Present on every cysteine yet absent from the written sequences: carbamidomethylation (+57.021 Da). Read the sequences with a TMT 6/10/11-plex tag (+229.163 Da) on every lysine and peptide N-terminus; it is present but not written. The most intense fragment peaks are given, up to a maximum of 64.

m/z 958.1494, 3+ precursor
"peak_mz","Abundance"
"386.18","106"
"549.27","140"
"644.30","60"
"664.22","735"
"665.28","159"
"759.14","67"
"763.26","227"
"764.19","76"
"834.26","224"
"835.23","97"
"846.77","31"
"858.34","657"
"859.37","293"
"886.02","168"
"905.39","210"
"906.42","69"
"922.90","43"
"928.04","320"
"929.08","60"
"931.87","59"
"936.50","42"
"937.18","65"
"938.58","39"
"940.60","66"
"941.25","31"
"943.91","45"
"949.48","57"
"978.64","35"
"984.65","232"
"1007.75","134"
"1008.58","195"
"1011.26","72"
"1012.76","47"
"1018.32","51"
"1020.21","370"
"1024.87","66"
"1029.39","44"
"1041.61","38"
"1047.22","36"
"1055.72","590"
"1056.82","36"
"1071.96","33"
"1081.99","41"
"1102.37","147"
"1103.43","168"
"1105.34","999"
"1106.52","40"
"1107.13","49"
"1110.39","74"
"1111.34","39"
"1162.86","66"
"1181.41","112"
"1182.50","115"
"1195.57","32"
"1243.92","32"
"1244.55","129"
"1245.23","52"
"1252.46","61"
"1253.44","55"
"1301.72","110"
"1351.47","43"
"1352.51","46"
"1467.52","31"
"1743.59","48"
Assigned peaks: 386.18 is y(3) +NPR | 549.27 is y(4) +Y | 664.22 is y(5) +D | 763.26 is y(6) +V | 834.26 is y(7) +A | 905.39 is y(8) +A | 1018.32 is y(9) +I | 1181.41 is y(10) +Y | 886.02 is y(15)^2 | 1007.75 is y(17)^2 +PF | 644.30 is b(4) | 759.14 is b(5) +D | 858.34 is b(6) +V | 1102.37 is b(8) +PF | 928.04 is b(14)^2 | 984.65 is b(15)^2 +I | 1020.21 is b(16)^2 +A | 1055.72 is b(17)^2 +A | 1105.34 is b(18)^2 +V | 1244.55 is b(20)^2 +DY | 1182.50 is b(9)-NH3 | 665.28 is y(5) 13C | 764.19 is y(6) 13C | 835.23 is y(7) 13C | 859.37 is b(6) 13C | 906.42 is y(8) 13C
Top hit: DSLVDVPFPNSYQYIAAVDYNPR (prob. 99%)
Theoretical neutral mass: 2871.4282 Da; Bonds covered: 12 of 22; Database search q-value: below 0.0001; Protein: Adhesion G protein-coupled receptor L3 (Adgrl3, Q80TS3); Residues: 418-440; Residues whose order the peaks leave open: D1-V4, P7-F8, P9-Q13, N21-R23

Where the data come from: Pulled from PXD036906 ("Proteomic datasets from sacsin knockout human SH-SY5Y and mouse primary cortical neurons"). The specimen is from Mus musculus. Proteins were subjected to digestion with trypsin. Fragmentation technique: CID. Fragment m/z values are accurate only to about 0.5.